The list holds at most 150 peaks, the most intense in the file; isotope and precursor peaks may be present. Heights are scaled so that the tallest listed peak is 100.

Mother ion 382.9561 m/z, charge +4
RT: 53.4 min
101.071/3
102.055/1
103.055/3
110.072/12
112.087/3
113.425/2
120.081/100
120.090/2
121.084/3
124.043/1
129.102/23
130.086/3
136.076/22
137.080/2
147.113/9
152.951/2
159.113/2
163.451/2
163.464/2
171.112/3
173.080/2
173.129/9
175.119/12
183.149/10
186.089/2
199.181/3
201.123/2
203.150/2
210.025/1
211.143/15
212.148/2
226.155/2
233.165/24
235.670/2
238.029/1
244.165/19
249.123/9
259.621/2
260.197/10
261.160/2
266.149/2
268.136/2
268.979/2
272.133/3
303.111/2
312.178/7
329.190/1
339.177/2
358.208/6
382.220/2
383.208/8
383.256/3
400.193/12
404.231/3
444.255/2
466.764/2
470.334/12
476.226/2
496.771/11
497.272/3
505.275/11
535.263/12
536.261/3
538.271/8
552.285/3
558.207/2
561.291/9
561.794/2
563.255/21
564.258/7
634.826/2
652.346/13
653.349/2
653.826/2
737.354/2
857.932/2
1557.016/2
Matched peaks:
ion	m/z
y1 +R	175.119
y2 +H	312.178
y4 +PE	538.271
y6²⁺ +IR	404.231
y8²⁺ +GQ	496.771
y9²⁺ +E	561.291
y10²⁺ +F	634.826
b2 +FI	261.160
y5-NH3²⁺	339.177
y9-H2O²⁺	552.285
a2	233.165
Q immonium	101.071
E immonium	102.055
H immonium	110.072
R-NH3 immonium	112.087
F immonium	120.081
F immonium iso1	121.084
y8²⁺ iso1	497.272
y9²⁺ iso1	561.794
Possible peptides:
1. FIFEGQIRPEHR (99%)
Mods: none; Elemental formula: C70H105N21O18; Monoisotopic mass: 1527.7946 Da; Error: +0.4 ppm; Share of listed intensity explained: 41%; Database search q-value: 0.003; Order not shown by the fragments: F1-I2, G5-Q6, I7-R8, P9-E10

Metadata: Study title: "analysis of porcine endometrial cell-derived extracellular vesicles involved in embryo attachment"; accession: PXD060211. Organism: Sus scrofa domesticus. Sample details: strain: primary endometrial cells; material: extracellular vesicles from cell culture medium; medium: DMEM without fetal bovine serum. Proteins were digested with trypsin. Instrument used: Q Exactive.